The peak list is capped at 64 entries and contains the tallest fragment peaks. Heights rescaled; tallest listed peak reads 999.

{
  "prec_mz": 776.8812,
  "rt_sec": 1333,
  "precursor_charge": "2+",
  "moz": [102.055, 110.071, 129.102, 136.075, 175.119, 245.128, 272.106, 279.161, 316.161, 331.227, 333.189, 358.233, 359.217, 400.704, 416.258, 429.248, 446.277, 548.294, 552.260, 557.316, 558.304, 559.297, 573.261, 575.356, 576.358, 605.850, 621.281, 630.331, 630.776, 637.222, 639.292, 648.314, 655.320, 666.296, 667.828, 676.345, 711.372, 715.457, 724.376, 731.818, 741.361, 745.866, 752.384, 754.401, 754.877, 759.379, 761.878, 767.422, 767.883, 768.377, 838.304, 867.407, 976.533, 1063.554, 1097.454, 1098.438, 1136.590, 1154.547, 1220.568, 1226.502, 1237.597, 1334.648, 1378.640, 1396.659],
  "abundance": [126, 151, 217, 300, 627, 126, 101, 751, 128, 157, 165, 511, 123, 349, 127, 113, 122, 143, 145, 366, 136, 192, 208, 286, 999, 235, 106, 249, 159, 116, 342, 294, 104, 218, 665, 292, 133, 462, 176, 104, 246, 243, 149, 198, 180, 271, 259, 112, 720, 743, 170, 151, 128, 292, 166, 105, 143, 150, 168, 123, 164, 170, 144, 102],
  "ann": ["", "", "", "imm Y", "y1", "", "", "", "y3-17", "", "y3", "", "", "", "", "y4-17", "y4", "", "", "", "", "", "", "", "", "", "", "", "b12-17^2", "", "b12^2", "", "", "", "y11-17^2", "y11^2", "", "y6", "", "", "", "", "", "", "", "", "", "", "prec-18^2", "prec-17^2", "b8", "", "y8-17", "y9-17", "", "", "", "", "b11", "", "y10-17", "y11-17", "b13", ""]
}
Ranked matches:
- GGSPC[Propionamide]SYDRILGTR, toss-up
Observed mass: 1551.748 Da

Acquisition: Material from Akkermansia muciniphila ATCC BAA-835 was analysed. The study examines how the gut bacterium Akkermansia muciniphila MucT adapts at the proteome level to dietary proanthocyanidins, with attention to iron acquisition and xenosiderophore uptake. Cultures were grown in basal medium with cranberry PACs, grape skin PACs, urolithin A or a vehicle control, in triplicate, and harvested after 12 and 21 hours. Sample details: strain: MucT (ATCC BAA-835); material: cells; medium: basal medium; treatment: vehicle control; time: 21 h. Digestion of the proteins employed trypsin. Precursors were fragmented using HCD; instrument: Orbitrap Exploris 480.